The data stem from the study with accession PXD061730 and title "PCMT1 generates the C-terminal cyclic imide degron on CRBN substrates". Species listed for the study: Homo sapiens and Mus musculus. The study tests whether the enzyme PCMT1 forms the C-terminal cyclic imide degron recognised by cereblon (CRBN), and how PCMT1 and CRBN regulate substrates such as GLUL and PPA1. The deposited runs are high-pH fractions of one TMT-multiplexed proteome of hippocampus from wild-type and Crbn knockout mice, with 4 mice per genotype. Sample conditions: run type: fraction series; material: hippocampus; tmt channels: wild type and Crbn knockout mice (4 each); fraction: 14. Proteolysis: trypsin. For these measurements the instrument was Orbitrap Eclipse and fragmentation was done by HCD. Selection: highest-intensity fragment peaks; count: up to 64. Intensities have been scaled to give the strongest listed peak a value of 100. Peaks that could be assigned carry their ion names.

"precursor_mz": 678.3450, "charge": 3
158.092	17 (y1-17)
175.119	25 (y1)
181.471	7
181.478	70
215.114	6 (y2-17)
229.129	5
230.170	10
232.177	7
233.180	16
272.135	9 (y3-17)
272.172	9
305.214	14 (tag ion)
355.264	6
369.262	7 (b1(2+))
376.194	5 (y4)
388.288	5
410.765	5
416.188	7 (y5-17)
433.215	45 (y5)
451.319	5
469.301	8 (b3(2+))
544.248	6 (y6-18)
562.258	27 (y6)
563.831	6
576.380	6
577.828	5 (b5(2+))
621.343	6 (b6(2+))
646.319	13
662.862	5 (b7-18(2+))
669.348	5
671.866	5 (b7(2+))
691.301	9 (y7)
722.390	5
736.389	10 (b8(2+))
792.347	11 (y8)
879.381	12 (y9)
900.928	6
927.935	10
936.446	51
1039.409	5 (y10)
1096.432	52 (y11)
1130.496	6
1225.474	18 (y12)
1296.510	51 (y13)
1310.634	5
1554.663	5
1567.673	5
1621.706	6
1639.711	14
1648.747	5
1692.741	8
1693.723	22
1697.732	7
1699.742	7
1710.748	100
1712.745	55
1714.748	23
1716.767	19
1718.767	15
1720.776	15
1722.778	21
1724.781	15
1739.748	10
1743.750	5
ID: [+304.2071]-K[+304.2071]AEGC[+57.0215]STEEGSGGR
Match probability: 99%
Molecular formula: C69[13C]14H139N21[15N]4O31S
Mass error: -0.4 ppm
Matched intensity: 37%
Cleavages seen: 11 of 13
Protein match: Cleavage and polyadenylation specificity factor subunit 1 (Cpsf1, Q9EPU4)
Organism: Mus musculus
Residues whose order the peaks leave open: S11-G13